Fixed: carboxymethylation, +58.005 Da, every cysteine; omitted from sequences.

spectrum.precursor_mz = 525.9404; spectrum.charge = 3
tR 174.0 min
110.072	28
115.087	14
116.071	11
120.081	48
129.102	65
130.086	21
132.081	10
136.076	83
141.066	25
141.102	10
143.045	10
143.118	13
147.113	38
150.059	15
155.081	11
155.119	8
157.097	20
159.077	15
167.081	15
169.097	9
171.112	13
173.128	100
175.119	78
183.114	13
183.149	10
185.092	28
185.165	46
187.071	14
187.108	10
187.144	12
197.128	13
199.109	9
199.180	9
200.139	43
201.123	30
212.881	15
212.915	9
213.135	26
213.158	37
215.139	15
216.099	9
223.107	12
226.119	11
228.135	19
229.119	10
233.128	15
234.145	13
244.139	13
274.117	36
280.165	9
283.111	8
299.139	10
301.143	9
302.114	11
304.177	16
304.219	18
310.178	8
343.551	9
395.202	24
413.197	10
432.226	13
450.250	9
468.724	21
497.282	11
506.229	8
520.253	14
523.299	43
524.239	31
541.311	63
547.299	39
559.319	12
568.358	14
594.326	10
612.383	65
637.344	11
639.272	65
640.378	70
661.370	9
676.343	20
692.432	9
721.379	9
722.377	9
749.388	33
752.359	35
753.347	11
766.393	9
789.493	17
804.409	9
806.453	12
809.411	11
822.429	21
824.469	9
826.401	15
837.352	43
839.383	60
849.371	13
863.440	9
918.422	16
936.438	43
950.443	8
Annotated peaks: 136.076 Imm-Y | 175.119 y1 | 244.139 b2 | 395.202 y3 | 468.724 y8^2+ | 506.229 y4-H2O | 523.299 b5-H2O | 524.239 y4 | 541.311 b5 | 612.383 a6 | 639.272 y5 | 640.378 b6 | 752.359 y6 | 806.453 b8-H2O | 824.469 b8 | 839.383 y7 | 918.422 y8-H2O | 936.438 y8
Top candidate: SRPVTVPSIDEYGR (prob. 0.99)
Chemical formula: C68H110N20O23
Calculated monoisotopic mass: 1574.8053 Da
Share of listed intensity explained: 34%
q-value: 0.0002

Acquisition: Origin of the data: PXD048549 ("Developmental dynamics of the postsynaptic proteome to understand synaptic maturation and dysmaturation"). The study covers Callithrix jacchus and Mus musculus. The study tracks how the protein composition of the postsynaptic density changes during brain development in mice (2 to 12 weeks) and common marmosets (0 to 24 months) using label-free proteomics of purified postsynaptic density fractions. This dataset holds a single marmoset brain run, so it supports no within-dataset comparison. The sample: health: normal; time: adult; extract: postsynaptic density fraction. The protease used was trypsin. Fragment spectra were generated by HCD and measured on Q Exactive HF-X.